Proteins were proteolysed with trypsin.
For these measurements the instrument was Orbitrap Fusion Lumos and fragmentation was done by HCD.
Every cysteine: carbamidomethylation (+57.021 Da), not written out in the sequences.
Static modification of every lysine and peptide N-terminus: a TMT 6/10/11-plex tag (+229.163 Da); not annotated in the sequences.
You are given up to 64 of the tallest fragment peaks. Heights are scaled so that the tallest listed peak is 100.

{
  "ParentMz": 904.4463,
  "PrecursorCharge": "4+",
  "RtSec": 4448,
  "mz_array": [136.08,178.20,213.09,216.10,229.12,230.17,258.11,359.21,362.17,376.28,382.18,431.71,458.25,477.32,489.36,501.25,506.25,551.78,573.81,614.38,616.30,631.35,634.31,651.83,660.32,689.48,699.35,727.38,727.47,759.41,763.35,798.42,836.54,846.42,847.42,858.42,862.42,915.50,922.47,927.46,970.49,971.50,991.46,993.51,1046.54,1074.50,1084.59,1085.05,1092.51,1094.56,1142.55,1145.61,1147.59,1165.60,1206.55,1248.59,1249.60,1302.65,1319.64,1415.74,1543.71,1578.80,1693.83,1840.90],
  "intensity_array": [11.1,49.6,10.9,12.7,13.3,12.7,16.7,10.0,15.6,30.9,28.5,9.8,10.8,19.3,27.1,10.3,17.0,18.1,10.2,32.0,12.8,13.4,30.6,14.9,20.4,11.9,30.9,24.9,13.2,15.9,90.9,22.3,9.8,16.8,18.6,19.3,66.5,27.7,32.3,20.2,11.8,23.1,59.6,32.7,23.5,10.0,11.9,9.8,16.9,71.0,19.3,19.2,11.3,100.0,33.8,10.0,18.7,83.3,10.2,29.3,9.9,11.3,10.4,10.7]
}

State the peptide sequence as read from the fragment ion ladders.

The precursor appears at m/z 904.4463 with charge 4+; its neutral mass is 3613.756 Da.

From a start of water plus a proton (19.018), the y ions read from the C-terminal end:
y ion 631.35: +612.33 = a stretch of undetermined residues
y ion 759.41: +128.06 = Q
y ion 922.47: +163.06 = Y
y ion 993.51: +71.04 = A
y ion 1094.56: +101.05 = T
y ion 1165.60: +71.04 = A
y ion 1302.65: +137.05 = H
y ion 1415.74: +113.09 = L/I
y ion 1578.80: +163.06 = Y
y ion 1693.83: +115.03 = D
y ion 1840.90: +147.07 = F
Interval from the last y ion to the full peptide (MH+): 1773.86 = a stretch of undetermined residues

For the b series, read from the N-terminus and start from a proton (1.007):
b1 359.21: +358.20 = E with the terminal +229.16
b2 506.25: +147.04 = M(+15.99)
b3 634.31: +128.06 = Q
b4 763.35: +129.04 = E
b5 862.42: +99.07 = V
b6 991.46: +129.04 = E
b7 1092.51: +101.05 = T
b8 1206.55: +114.04 = N
b9 1319.64: +113.09 = L/I

Given the precursor mass, the b ion at 1319.64 and the y ion at 1840.90 break bonds that are 455.23 apart: a stretch of undetermined residues

Combined: EM[Oxidation]QEVETNL[455.23 Da]FDYLHATAYQ[612.33 Da]. These steps give only the mass of each gap. I and L are not distinguished.

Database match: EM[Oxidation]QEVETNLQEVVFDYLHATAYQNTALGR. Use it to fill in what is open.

The gap of 455.23 is QEVV, calculated 455.238.
The gap of 612.33 is NTALGR, calculated 612.334.
Whole peptide: calculated 3613.756 Da, measured 3613.756.

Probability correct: 0.99
Matched peaks:
ion	m/z
y11	1165.60
b4	763.35
y12	1302.65
y10	1094.56
b5	862.42
b6	991.46
b8	1206.55
y9	993.51
y8	922.47
b4-CH4SO	699.35
b3	634.31
y13	1415.74
b5-CH4SO	798.42
b6-CH4SO	927.46
b8-CH4SO	1142.55
y15^2+	847.42
b2	506.25
b7	1092.51
internal QE	258.11
y7	759.41
internal VFD	362.17
y12^2+	651.83
y6	631.35
internal EV	229.12
b3-H2O	616.30
internal TN	216.10
tag ion	230.17
y17^2+	970.49
y14	1578.80
y11-H2O	1147.59
imm(Y)	136.08
y16	1840.90
y15	1693.83
b9	1319.64
b7-H2O	1074.50
b1	359.21